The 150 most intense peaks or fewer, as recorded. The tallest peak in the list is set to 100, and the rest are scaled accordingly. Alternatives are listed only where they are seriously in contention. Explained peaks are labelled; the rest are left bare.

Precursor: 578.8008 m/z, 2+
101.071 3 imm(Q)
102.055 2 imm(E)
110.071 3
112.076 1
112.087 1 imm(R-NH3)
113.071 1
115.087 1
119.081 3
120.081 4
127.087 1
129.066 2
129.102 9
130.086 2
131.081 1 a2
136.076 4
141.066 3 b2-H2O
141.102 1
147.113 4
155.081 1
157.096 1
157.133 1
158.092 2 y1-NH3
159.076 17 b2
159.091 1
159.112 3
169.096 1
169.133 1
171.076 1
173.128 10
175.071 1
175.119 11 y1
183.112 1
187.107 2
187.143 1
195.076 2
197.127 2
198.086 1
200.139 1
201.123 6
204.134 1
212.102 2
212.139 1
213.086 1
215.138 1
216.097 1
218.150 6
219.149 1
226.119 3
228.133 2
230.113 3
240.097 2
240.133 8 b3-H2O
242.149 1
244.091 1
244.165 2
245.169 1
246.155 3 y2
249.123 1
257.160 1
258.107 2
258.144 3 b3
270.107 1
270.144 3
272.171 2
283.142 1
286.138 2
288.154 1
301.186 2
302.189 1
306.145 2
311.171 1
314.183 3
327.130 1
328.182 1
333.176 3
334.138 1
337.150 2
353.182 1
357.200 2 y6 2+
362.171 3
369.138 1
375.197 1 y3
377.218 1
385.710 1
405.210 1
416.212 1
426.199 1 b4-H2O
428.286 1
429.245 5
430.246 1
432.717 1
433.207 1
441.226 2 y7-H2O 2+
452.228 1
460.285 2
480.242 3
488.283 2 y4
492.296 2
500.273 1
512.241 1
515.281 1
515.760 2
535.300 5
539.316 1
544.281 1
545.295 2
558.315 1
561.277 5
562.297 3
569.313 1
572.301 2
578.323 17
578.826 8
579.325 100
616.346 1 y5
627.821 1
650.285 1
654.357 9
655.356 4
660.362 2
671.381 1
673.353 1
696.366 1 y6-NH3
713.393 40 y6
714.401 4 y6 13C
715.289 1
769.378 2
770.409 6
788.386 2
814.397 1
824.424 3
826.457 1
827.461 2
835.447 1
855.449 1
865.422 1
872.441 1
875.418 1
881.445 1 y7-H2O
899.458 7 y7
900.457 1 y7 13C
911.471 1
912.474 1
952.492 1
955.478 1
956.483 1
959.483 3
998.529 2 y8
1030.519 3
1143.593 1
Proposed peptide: GTVE[Carbamidomethyl]PQLEAR, probability 0.75

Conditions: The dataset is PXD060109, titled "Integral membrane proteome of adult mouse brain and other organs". The sample was obtained from Mus musculus. Sample conditions: genotype: wild type; material: bladder; extract: integral membrane fraction (carbonate-extracted); time: adult. Protease used: trypsin.